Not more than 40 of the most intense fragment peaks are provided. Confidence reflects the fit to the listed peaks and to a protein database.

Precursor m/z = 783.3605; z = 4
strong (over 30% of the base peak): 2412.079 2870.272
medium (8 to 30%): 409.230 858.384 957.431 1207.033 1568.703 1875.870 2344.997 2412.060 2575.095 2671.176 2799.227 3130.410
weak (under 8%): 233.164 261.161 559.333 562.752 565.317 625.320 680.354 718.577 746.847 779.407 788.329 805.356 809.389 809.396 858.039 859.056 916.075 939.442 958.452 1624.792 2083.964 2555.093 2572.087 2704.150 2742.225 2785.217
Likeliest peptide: FIAGAVC[Carbamidomethyl]PAC[Carbamidomethyl]SEQDKIQMWEEDGVPHR 0.99
Elemental formula: C134H204N38O43S3
Matched intensity: 72%
Observed mass: 3129.413 Da
Residues whose order the peaks leave open: F1-I2, P8-C10, S11-D14, K15-Q17, W19-E20, G23-V24, P25-R27
Ions assigned:
- y25, 2870.27
- y20, 2412.08
- y25+++, 957.43
- parent, 3130.41
- y24, 2799.23
- y22, 2671.18
- y3, 409.23
- b17, 1875.87
- y21, 2572.09
- y21+++, 858.04
- y7, 809.39
- y5, 565.32
- y21-NH3, 2555.09
- y17, 2083.96
- y23, 2742.23
- b24-H2O, 2704.15
- b6, 559.33
- y13, 1624.79
- b2, 261.16
- a2, 233.16
- y9++, 562.75
- y6, 680.35

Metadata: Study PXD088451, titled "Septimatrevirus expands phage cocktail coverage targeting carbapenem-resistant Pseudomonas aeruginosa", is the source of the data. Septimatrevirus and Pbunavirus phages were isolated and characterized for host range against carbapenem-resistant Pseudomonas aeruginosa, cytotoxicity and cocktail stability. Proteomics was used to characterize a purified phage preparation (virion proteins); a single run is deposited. The sample was digested using trypsin. The instrument was timsTOF HT.